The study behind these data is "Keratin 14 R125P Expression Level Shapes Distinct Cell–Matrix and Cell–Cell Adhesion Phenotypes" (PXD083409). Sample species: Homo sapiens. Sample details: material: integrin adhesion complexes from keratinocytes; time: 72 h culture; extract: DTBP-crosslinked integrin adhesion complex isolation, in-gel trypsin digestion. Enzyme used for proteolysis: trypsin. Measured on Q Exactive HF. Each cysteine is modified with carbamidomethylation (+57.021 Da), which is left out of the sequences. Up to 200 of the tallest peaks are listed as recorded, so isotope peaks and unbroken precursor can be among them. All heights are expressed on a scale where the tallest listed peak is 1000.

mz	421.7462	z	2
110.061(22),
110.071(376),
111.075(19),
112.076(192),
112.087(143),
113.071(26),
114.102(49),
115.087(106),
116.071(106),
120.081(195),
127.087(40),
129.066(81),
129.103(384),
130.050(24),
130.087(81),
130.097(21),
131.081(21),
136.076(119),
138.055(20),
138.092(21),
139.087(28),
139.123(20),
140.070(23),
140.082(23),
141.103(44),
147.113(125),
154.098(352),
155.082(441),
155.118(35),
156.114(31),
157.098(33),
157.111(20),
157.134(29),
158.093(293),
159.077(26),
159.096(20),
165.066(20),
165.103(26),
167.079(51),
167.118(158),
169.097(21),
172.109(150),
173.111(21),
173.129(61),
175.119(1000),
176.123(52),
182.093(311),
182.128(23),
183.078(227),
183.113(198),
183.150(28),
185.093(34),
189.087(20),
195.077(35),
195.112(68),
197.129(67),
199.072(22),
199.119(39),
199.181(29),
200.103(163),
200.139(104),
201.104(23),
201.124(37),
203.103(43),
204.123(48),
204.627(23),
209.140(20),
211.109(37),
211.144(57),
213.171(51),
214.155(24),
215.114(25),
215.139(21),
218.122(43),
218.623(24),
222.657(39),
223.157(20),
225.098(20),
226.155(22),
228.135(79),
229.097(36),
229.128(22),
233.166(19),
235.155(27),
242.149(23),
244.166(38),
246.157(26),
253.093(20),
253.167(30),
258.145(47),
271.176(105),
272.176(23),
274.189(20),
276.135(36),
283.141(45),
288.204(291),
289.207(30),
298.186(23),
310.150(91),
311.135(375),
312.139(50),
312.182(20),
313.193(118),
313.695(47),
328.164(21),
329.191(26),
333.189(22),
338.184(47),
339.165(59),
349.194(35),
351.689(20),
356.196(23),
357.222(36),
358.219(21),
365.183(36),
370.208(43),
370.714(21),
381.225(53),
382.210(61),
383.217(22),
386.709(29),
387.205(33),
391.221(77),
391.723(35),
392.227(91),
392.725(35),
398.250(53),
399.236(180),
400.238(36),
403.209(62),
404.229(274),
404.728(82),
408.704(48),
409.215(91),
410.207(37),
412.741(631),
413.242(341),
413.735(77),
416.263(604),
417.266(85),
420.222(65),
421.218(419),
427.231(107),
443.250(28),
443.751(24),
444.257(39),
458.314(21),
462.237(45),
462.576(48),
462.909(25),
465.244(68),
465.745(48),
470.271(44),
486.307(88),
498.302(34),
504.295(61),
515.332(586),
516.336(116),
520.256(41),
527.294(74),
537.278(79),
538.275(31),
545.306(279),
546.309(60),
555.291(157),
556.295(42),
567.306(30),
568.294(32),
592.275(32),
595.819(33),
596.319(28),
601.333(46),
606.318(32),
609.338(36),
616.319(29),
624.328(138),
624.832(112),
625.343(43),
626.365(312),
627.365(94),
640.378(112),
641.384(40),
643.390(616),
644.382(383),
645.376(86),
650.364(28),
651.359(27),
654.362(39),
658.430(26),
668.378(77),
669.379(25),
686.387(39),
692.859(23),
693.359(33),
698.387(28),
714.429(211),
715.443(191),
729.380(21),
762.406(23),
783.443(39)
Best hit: QAQVQIR, probability 0.99
Mods: none
Monoisotopic mass: 841.4770 Da
Intensity explained: 47%
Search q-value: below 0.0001
Protein: Desmoglein-2 (DSG2, Q14126)
Residues: 255-261
Residues the ladder does not order: none
Identified fragments:
175.12 → y(1) +R
288.20 → y(2) +I
416.26 → y(3) +Q
515.33 → y(4) +V
643.39 → y(5) +Q
714.43 → y(6) +A
200.10 → b(2) +QA
328.16 → b(3) +Q
427.23 → b(4) +V
555.29 → b(5) +Q
668.38 → b(6) +I
157.11 → y(1)-18
158.09 → y(1)-17
271.18 → y(2)-17
398.25 → y(3)-18
399.24 → y(3)-17
498.30 → y(4)-17
626.37 → y(5)-17
182.09 → b(2)-18
183.08 → b(2)-17
310.15 → b(3)-18
311.14 → b(3)-17
410.21 → b(4)-17
537.28 → b(5)-18
650.36 → b(6)-18
172.11 → a(2)
527.29 → a(5)
640.38 → a(6)
412.74 → p-18^2
200.14 → internal QV-28
214.16 → internal QI-28
228.14 → internal QV
242.15 → internal QI
356.20 → internal QVQ
112.09 → imm R-17
159.10 → y(1)-17 isotope
173.11 → a(2) isotope
176.12 → y(1) isotope
201.10 → b(2) isotope
289.21 → y(2) isotope
312.14 → b(3)-17 isotope
400.24 → y(3)-17 isotope
413.24 → p-18^2 isotope
417.27 → y(3) isotope
516.34 → y(4) isotope
556.30 → b(5) isotope
627.37 → y(5)-17 isotope
641.38 → a(6) isotope
669.38 → b(6) isotope